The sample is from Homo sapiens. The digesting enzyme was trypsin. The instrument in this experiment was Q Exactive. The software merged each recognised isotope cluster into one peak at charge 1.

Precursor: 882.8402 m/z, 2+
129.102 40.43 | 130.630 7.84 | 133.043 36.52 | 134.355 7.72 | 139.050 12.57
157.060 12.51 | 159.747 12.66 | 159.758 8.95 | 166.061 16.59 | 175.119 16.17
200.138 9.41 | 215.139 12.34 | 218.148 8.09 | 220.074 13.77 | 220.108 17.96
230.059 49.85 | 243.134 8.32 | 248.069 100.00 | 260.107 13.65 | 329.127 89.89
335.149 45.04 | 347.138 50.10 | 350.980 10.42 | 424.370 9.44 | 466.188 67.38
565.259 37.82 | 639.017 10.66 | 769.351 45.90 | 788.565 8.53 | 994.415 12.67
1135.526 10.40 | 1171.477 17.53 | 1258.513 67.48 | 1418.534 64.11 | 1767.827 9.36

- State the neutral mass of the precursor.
  From (m/z − 1.00728) × 2 we get 1763.666 Da.

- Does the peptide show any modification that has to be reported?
  Yes, as follows: carbamidomethylation on C1, carbamidomethylation on C4, carbamidomethylation on C6 and carbamidomethylation on C13.

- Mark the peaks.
  175.12 y1+ +R
335.15 y2+ +C[Carbamidomethyl]
466.19 y3+ +M
565.26 y4+ +V
769.35 y6+ +GF
1171.48 y9+ +C[Carbamidomethyl]QN
1258.51 y10+ +S
1418.53 y11+ +C[Carbamidomethyl]
248.07 b2+ +C[Carbamidomethyl]S
347.14 b3+ +V
994.42 y8-NH3+
230.06 b2-H2O+
329.13 b3-H2O+
133.04 a1+
220.07 a2+
260.11 int. VC[Carbamidomethyl]

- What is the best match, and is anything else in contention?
  C[Carbamidomethyl]SVC[Carbamidomethyl]SC[Carbamidomethyl]QNGFVMC[Carbamidomethyl]R
Probability correct: 99%

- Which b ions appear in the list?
  b2 and b3.

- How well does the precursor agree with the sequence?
  Theoretical m/z 882.8408; mass error -0.7 ppm.

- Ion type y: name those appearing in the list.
  y1, y2, y3, y4, y6, y9, y10 and y11.

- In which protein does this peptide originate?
  Protein kinase C-binding protein NELL2 (NELL2, Q99435), residues 660 to 673.